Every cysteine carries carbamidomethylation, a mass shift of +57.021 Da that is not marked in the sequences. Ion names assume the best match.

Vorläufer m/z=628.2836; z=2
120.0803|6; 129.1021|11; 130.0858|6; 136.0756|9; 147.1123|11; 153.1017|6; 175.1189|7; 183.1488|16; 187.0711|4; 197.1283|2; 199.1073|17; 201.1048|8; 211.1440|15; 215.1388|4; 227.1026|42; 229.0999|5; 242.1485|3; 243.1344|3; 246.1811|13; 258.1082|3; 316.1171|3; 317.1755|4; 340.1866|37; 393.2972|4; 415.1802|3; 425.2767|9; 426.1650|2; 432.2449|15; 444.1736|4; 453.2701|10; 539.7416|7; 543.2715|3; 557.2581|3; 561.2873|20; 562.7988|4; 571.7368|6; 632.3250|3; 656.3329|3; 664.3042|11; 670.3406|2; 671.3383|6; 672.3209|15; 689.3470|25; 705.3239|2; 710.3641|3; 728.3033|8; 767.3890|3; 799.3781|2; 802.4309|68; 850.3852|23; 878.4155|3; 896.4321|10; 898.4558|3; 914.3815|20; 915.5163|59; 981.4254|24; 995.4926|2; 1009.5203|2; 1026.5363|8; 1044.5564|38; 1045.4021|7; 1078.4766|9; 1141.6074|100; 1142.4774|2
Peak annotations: 136.0756 [imm(Y)], 175.1189 [y1], 183.1488 [a2], 211.1440 [b2], 539.7416 [y8-64^2], 571.7368 [y8^2], 664.3042 [y5-64], 728.3033 [y5], 850.3852 [y6-64], 914.3815 [y6], 981.4254 [y7-64], 1078.4766 [y8-64], 1142.4774 [y8]
Matches: {"LPMWNM[Oxidation]YER": "90%"}
PTMs: oxidation on M6 | Molecular formula: C56H82N14O15S2 | Explained intensity: 20% | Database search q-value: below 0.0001 | Residues whose order the peaks leave open: N5-E8
Another precursor seems to contribute: LPEILQEGEVK (2+, m/z 627.85): 147.1123 [y1], 246.1811 [y2], 340.1866 [b3], 432.2449 [y4], 453.2701 [b4], 561.2873 [y5], 689.3470 [y6], 802.4309 [y7], 915.5163 [y8], 1009.5203 [b9], 1044.5564 [y9], 1141.6074 [y10]

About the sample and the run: Experimental condition: organism: Cuerna striata; material: spermatostyles (pooled from several males); extract: SDS-PAGE gel slice, in-gel tryptic digest; fraction: gel slice 2. Peptides were generated by digestion with trypsin. For these measurements the instrument was Orbitrap Fusion Lumos.